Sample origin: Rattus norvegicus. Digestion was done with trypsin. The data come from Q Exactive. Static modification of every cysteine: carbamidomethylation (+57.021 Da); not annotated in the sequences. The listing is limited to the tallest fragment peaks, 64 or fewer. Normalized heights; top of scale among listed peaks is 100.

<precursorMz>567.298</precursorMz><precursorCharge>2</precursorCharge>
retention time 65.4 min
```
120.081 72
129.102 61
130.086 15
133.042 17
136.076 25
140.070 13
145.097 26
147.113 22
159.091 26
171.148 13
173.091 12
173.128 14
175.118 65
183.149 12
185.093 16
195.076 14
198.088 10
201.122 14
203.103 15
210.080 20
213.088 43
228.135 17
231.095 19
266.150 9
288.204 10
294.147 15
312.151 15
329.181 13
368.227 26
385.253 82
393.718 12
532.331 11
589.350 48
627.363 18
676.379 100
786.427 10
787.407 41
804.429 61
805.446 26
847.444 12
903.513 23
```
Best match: ETVQSGFPLR
Confidence in the match: 0.99
PTMs: none | Elemental formula: C50H80N14O16 | Share of listed intensity explained: 65% | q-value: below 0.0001 | Neutral mass: 1132.581 Da | Order not shown by the fragments: E1-T2
Identified fragments: y1 at 175.118; y2 at 288.204; y3 at 385.253; y4 at 532.331; y5 at 589.350; y6 at 676.379; y7 at 804.429; y8 at 903.513; b2 at 231.095; y3-NH3 at 368.227; y7-H2O at 786.427; y7-NH3 at 787.407; y7-H2O 2+ at 393.718; b2-H2O at 213.088; b3-H2O at 312.151; a2 at 203.103; int(TV-CO) at 173.128; int(TV) at 201.122; int(VQ) at 228.135; int(TVQ) at 329.181; imm(F) at 120.081